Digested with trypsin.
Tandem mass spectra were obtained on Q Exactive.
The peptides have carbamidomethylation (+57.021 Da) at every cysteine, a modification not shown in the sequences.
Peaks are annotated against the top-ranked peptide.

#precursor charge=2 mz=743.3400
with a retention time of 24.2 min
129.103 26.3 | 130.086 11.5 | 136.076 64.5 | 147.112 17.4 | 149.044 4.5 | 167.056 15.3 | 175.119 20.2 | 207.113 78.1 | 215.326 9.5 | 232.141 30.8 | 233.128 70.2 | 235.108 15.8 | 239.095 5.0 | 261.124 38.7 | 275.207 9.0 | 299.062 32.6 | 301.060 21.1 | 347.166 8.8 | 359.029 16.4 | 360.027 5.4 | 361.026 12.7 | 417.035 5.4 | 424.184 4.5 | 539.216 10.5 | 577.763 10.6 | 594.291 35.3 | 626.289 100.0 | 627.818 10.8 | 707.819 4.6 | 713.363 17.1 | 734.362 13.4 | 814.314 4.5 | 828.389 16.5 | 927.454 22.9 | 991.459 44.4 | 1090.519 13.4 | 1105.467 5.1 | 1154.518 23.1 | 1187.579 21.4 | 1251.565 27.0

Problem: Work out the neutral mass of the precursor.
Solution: Evaluating 2 × (m/z − 1.00728) gives 1484.665 Da.

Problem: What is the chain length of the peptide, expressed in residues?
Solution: It has 11 residues.

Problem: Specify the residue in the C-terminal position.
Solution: Lysine, K.

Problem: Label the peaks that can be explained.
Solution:
- 147.112: y1
- 275.207: y2
- 713.363: y5
- 828.389: y6
- 991.459: y7
- 1154.518: y8
- 577.763: y8^2
- 1251.565: y9
- 626.289: y9^2
- 707.819: y10^2
- 235.108: b2
- 129.103: y1-H2O
- 130.086: y1-NH3
- 927.454: y7-CH4SO
- 1090.519: y8-CH4SO
- 1187.579: y9-CH4SO
- 594.291: y9-CH4SO^2
- 207.113: a2
- 233.128: int. YP-CO
- 261.124: int. YP
- 424.184: int. YPY
- 539.216: int. PYYD
- 136.076: imm(Y)

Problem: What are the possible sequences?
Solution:
1) AYPYYDM[Oxidation]QYKK (very strong)